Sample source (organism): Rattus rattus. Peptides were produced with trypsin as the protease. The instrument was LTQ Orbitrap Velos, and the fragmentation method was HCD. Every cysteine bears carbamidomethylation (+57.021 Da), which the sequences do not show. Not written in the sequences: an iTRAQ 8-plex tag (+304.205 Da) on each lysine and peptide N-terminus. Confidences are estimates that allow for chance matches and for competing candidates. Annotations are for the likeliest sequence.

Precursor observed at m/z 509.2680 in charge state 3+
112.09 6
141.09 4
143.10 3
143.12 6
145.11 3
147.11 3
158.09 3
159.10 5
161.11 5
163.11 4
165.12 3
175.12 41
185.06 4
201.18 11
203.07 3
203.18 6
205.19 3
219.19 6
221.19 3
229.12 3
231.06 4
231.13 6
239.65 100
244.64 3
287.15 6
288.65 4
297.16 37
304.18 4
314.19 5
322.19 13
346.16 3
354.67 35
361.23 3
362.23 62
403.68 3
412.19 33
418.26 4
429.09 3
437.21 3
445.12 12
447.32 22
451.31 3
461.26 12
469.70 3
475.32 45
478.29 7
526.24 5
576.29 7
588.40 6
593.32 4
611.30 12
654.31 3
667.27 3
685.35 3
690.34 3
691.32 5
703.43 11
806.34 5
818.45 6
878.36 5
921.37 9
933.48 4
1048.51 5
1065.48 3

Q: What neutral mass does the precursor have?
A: From (m/z − 1.00728) × 3 we get 1524.782 Da.

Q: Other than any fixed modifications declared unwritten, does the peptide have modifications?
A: Negative.

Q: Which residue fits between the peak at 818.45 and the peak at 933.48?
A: Subtraction gives 115.03, which matches the residue mass of aspartate (D) (115.03).

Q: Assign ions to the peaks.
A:
- 175.12: y1
- 478.29: y3
- 239.65: y3 2+
- 593.32: y4
- 297.16: y4 2+
- 354.67: y5 2+
- 412.19: y6 2+
- 469.70: y7 2+
- 526.24: y8 2+
- 362.23: b1
- 475.32: b2
- 588.40: b3
- 703.43: b4
- 818.45: b5
- 933.48: b6
- 1048.51: b7
- 158.09: y1-NH3
- 314.19: y2-NH3
- 461.26: y3-NH3
- 231.13: y3-NH3 2+
- 576.29: y4-NH3
- 288.65: y4-NH3 2+
- 690.34: y5-H2O
- 691.32: y5-NH3
- 346.16: y5-NH3 2+
- 806.34: y6-NH3
- 403.68: y6-NH3 2+
- 921.37: y7-NH3
- 447.32: a2
- 203.07: int. DD-CO
- 229.12: int. ID
- 231.06: int. DD
- 304.18: int. FR
- 112.09: R-NH3 immonium

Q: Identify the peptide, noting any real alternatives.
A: GIIDDDDFRR, 0.99

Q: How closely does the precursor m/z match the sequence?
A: Using the theoretical m/z of 509.2686, one obtains an error of -1.1 ppm.

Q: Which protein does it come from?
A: RNA uridylyltransferase (Tut7, A0A8I6GE00, Rattus norvegicus), residues 17 to 26.

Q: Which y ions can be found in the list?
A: y1, y3, y4, y5, y6, y7 and y8.

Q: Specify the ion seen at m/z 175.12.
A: The ion y1 accounts for m/z 175.12: the last residue (R), charge 1+.